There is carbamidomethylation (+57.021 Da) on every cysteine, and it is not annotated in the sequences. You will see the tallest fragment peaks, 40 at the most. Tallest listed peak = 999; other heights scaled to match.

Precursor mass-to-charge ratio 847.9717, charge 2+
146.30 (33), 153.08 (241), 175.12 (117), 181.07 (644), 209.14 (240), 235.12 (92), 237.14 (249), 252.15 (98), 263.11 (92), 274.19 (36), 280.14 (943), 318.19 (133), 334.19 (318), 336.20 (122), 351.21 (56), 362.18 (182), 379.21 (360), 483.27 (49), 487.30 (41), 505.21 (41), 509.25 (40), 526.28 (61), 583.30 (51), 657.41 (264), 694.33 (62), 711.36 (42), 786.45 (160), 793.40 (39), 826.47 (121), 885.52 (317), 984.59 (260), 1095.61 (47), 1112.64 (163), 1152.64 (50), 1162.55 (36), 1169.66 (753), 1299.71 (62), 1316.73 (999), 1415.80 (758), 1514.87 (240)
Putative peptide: (carb)-HVVFGQVVEGLNVVR [good]
Mods: carbamylation on the N-terminus
Chemical formula: C76H123N23O21
Error: +1.4 ppm
Matched intensity: 80%
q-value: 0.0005
Measured neutral mass: 1693.929 Da
Order taken from the database: G10-L11, N12-V13
Ion assignments: a1 (153.08), y1 (175.12), b1 (181.07), a2 (252.15), y2 (274.19), b2 (280.14), a3 (351.21), b3 (379.21), y4 (487.30), b4 (526.28), b5 (583.30), y6 (657.41), b6-NH3 (694.33), b6 (711.36), y7 (786.45), b7-NH3 (793.40), y8 (885.52), y9 (984.59), y10-NH3 (1095.61), y10 (1112.64), y11-NH3 (1152.64), y11 (1169.66), y12-NH3 (1299.71), y12 (1316.73), y13 (1415.80), y14 (1514.87)

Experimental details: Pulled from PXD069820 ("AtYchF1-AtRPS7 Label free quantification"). Derived from Arabidopsis thaliana. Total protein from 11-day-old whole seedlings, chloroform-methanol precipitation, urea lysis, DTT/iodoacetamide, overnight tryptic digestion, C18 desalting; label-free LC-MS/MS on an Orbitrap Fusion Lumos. The sample was digested using trypsin. These are HCD spectra acquired on Orbitrap Fusion Lumos.